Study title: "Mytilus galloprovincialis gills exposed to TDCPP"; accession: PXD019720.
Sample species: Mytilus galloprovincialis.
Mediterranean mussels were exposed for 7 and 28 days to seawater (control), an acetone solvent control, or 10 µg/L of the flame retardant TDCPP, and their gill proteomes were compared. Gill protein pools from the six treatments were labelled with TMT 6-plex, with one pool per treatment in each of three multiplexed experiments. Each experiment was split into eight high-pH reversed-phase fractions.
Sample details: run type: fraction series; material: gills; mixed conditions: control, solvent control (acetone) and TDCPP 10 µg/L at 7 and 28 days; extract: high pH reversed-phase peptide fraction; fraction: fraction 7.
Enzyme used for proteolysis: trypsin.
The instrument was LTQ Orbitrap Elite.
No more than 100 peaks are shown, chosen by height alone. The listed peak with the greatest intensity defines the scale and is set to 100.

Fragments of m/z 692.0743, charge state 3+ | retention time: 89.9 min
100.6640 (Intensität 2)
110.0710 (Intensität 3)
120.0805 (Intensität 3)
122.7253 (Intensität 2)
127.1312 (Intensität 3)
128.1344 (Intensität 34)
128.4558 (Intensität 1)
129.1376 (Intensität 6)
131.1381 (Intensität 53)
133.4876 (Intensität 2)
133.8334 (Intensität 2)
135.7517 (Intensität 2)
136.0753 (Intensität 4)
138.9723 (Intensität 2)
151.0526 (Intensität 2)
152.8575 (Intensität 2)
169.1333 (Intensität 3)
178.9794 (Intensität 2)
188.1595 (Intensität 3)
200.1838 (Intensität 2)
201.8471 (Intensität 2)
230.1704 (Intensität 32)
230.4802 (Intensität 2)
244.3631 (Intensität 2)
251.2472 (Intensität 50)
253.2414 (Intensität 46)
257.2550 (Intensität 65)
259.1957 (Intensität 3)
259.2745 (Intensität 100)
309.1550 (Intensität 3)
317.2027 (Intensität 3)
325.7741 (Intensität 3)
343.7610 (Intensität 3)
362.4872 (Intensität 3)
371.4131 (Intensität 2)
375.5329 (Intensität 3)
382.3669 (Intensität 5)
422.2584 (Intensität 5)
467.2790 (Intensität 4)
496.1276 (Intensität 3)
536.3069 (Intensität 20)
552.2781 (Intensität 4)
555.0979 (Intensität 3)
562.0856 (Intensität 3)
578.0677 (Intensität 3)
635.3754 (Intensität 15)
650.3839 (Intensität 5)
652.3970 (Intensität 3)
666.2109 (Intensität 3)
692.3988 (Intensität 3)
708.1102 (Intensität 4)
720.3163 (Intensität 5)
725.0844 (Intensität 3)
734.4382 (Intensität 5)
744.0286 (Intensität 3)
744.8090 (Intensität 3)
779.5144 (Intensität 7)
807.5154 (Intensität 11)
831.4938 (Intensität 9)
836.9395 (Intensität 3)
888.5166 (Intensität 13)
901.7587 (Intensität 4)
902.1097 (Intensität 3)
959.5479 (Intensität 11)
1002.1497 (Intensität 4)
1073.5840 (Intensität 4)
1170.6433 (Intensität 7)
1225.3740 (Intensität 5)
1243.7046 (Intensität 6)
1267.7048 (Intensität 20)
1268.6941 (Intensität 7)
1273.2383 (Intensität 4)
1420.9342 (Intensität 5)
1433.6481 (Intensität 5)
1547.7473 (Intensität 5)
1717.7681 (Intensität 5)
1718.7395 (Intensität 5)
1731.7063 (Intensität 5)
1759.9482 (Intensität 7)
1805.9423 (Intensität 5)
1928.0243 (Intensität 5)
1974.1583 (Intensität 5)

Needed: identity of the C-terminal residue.
Lysine, symbol K.

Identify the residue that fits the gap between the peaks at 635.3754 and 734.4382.
The spacing of 99.0628 matches valine (V), whose residue mass is 99.0684.

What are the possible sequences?
- (+229.16)-GYK(+229.16)PPNAGPVVC(+57.02)K(+229.16) | very high, 99%

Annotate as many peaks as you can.
  127.1312 tag reporter
  128.1344 tag reporter
  129.1376 tag reporter
  131.1381 tag reporter
  136.0753 Imm-Y
  230.1704 intact tag
  259.1957 a1
  309.1550 int PPN
  422.2584 a2
  536.3069 y2
  635.3754 y3
  734.4382 y4
  779.5144 a3
  807.5154 b3
  831.4938 y5
  888.5166 y6
  959.5479 y7
  1073.5840 y8
  1170.6433 y9
  1243.7046 b8
  1267.7048 y10

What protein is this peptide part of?
Poly [ADP-ribose] polymerase (MGAL_10B087409, A0A8B6D7V5), residues 666 to 678.

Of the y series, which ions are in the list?
y2, y3, y4, y5, y6, y7, y8, y9 and y10.

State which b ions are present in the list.
b3 and b8.

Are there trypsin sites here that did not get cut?
Missed cleavages: none.